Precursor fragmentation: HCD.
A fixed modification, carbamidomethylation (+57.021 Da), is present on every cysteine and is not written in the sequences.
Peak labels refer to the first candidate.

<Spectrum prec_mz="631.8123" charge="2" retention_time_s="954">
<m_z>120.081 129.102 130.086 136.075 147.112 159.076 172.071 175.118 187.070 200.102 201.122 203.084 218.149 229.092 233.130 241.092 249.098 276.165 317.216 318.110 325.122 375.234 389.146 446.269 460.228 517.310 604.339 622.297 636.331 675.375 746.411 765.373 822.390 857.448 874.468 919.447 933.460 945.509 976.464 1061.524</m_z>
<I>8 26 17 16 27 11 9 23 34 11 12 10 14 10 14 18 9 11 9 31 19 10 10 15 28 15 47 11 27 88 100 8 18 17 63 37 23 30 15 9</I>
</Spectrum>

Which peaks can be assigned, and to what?
746.411 is y8, 675.375 is y7, 874.468 is y9, 604.339 is y6, 187.070 is b2, 318.110 is b3, 945.509 is y10, 175.118 is y1, 857.448 is y9-17, 446.269 is y4, 517.310 is y5, 201.122 is int VT, 200.102 is int AQ, 159.076 is a2, 276.165 is y2, 389.146 is b4, 375.234 is y3, 203.084 is int MA

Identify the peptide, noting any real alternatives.
GEMAQAASAAVTR - probable, 90%

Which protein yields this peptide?
Valine--tRNA ligase (VARS1, P26640), residues 683 to 695.

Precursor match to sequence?
The mass error is +1.2 ppm, as the calculated m/z is 631.8115.

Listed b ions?
b2, b3 and b4.